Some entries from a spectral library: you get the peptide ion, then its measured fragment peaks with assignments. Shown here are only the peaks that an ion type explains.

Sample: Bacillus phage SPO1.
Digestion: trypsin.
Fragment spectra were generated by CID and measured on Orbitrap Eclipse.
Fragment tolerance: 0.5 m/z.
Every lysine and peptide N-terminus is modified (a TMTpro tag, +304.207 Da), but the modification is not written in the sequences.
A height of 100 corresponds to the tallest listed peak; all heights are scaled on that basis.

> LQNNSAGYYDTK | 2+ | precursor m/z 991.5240
418.2 24 b(1)
451.2 25 y(1)
546.1 18 b(2)
552.1 100 y(2)
553.2 41 y(2) 13C
830.3 27 y(4)
861.2 13 b(5)
914.3 18 b(6)-H2O
932.3 21 b(6)
1050.3 29 y(6)
1208.2 12 y(8)
1315.7 16 b(9)
1436.3 26 y(10)
1564.6 14 y(11)
Assignment confidence: 99%

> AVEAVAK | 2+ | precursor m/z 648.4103
348.0 17 a(1)
376.1 88 b(1)
434.0 5 y(1)-NH3
447.2 5 a(2)
451.2 68 y(1)
452.0 4 y(1) 13C
475.3 68 b(2)
476.4 4 b(2) 13C
522.1 100 y(2)
523.2 11 y(2) 13C
604.2 71 b(3)
621.1 41 y(3)
639.3 41 prec-H2O 2+
675.2 61 b(4)
676.0 6 b(4) 13C
692.3 57 y(4)
693.4 5 y(4) 13C
774.1 98 b(5)
775.2 12 b(5) 13C
821.3 74 y(5)
845.3 54 b(6)
846.3 6 b(6) 13C
920.4 78 y(6)
Assignment confidence: 98%

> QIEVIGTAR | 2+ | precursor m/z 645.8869
405.1 15 a(1)
433.0 48 b(1)
517.0 27 y(5)
546.0 18 b(2)
616.1 43 y(6)
636.8 100 prec-H2O 2+
675.1 63 b(3)
676.2 24 b(3) 13C
745.2 25 y(7)
774.2 42 b(4)
858.2 90 y(8)
859.4 21 y(8) 13C
Assignment confidence: 98%

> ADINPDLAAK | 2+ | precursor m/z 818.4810
376.2 20 b(1)
451.2 63 y(1)
491.1 87 b(2)
522.2 45 y(2)
593.3 34 y(3)
604.2 41 b(3)
706.3 100 y(4)
707.3 14 y(4) 13C
718.1 90 b(4)
809.2 27 prec-H2O 2+
918.2 91 y(6)
930.2 77 b(6)
931.2 14 b(6) 13C
1043.5 19 b(7)
1114.5 48 b(8)
1145.4 58 y(8)
1146.3 15 y(8) 13C
1185.4 47 b(9)
1260.5 39 y(9)
Assignment confidence: 99%

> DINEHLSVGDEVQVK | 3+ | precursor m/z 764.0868
420.2 20 b(1)
451.2 100 y(1)
452.2 15 y(1) 13C
457.2 50 b(5) 2+
513.7 30 b(6) 2+
550.1 50 y(2)
557.1 31 b(7) 2+
597.8 67 b(8)-H2O 2+
606.7 32 b(8) 2+
635.1 34 b(9) 2+
678.2 61 y(3)
689.2 28 y(10) 2+
692.7 75 b(10) 2+
776.1 17 b(4)
777.3 41 y(4)
806.9 85 b(12) 2+
870.6 72 b(13) 2+ or y(13)-H2O 2+
913.3 23 b(5)
920.8 60 b(14) 2+
936.4 19 y(14) 2+
1264.4 22 y(9)
1366.5 27 b(10)-H2O
1367.3 29 b(10)-H2O 13C
Assignment confidence: 99%

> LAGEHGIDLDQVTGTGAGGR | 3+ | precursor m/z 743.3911
406.8 26 b(5) 2+
417.0 8 y(5)
435.4 51 b(6) 2+
491.5 17 b(7) 2+
518.4 10 y(16) 3+
549.4 100 b(8) 2+
575.0 31 y(7)
576.1 9 y(7) 13C
606.0 32 b(9) 2+
663.4 98 b(10) 2+
675.0 21 b(4)
676.0 55 y(8)
677.1 26 y(8) 13C
727.6 72 b(11) 2+
775.1 26 y(9)
777.0 80 y(16) 2+ or b(12) 2+
812.2 9 b(5)
813.1 4 b(5) 13C
827.2 7 b(13) 2+
903.1 25 y(10)
904.1 12 y(10) 13C
906.4 7 b(15) 2+
970.7 4 b(17) 2+
1018.2 19 y(11)
1131.2 12 y(12)
1132.4 11 y(12) 13C
1246.3 17 y(13)
1247.2 17 y(13) 13C
1416.4 5 y(15)
Assignment confidence: 99%